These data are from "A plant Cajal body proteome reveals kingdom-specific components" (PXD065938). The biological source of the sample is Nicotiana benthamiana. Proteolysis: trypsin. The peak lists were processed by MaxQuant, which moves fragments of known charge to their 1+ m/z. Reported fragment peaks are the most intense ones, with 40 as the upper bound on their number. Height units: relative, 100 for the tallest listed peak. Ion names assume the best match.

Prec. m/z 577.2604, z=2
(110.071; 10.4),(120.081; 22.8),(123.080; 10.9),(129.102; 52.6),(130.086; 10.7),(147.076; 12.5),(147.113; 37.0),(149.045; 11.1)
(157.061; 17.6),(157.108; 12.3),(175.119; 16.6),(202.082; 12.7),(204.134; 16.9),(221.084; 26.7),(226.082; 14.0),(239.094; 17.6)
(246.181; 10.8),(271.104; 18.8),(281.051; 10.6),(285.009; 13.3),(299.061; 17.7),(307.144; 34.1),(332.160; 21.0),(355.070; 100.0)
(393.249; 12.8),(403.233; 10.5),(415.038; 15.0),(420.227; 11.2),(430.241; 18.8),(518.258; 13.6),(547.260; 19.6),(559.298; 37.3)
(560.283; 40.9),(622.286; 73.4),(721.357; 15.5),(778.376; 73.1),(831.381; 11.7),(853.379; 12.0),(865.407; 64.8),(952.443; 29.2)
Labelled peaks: 147.11 is y1, 307.14 is y2, 420.23 is y3, 622.29 is y5, 721.36 is y6, 778.38 is y7, 865.41 is y8, 952.44 is y9, 202.08 is b3, 129.10 is y1-H2O, 130.09 is y1-NH3, 271.10 is b4-H2O
Putative peptide: GGSSSGVSDIC(cam)K (0.99)
Theoretical neutral mass: 1152.5081 Da | Explained intensity: 44% | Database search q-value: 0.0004 | Precursor neutral mass: 1152.506 Da